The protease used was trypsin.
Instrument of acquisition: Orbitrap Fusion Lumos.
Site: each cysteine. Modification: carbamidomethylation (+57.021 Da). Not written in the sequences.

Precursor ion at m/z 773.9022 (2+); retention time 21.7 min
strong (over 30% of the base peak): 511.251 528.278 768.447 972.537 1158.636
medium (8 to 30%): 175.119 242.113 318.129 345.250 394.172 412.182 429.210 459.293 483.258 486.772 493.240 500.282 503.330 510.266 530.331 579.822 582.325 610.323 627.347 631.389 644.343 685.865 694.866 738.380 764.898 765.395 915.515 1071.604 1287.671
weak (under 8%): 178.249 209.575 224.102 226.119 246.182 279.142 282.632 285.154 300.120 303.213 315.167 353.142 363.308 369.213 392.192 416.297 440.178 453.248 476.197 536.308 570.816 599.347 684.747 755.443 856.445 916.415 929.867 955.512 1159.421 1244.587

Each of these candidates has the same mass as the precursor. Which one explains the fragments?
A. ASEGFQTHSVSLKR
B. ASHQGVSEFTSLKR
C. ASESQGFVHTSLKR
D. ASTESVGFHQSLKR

It is D, ASTESVGFHQSLKR. The number of matched b and y ions is 7 for A, 7 for B, 7 for C and 20 for D.

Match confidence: 99%
Interpreted peaks:
972.54 y8
768.45 y6
1158.64 y10
765.40 p-NH3^2
694.87 y12^2
915.52 y7
631.39 y5
503.33 y4
764.90 p-H2O^2
1071.60 y9
175.12 y1
242.11 b3-H2O
486.77 y8^2
1287.67 y11
579.82 y10^2
644.34 y11^2
685.87 y12-H2O^2
738.38 y13^2
318.13 STE internal
955.51 y8-NH3
300.12 STE-H2O internal
1244.59 b12
416.30 y3
536.31 y9^2
916.42 b9
476.20 b5
570.82 y10-H2O^2
303.21 y2